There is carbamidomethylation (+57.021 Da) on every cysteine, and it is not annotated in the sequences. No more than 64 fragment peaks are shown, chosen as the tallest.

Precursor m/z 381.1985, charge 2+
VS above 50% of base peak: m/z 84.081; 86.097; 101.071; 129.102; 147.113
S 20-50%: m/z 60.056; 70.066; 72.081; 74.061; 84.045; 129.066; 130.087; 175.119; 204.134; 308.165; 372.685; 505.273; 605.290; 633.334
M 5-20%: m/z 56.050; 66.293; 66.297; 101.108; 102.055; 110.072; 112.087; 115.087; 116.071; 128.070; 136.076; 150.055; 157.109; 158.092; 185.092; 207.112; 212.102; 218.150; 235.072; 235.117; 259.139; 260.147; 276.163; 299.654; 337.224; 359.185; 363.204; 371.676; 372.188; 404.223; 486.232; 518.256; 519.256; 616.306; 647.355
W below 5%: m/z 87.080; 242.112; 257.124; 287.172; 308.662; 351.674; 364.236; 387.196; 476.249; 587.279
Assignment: GAQTQTR (99%)
Chemical formula: C29H52N12O12; Monoisotopic mass: 760.3828 Da; Intensity explained: 39%; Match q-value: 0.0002; Organism: Homo sapiens
Peak annotations: y1 (175.119), y2 (276.163), y3 (404.223), y4 (505.273), y5 (633.334), b2 (129.066), b3 (257.124), b5 (486.232), b6 (587.279), y1-H2O (157.109), y1-NH3 (158.092), y2-NH3 (259.139), y3-NH3 (387.196), y5-NH3 (616.306), y5-H2O++ (308.165), a2 (101.071), precursor-H2O++ (372.188), precursor-NH3++ (372.685), immonium T (74.061), immonium Q-NH3 (84.045), immonium R-NH3 (112.087)

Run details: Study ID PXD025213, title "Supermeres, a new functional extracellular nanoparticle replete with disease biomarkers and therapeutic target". The sample was obtained from Homo sapiens. Peptides were generated by digestion with trypsin. The measurements used Q Exactive Plus as the mass spectrometer and HCD for fragmentation.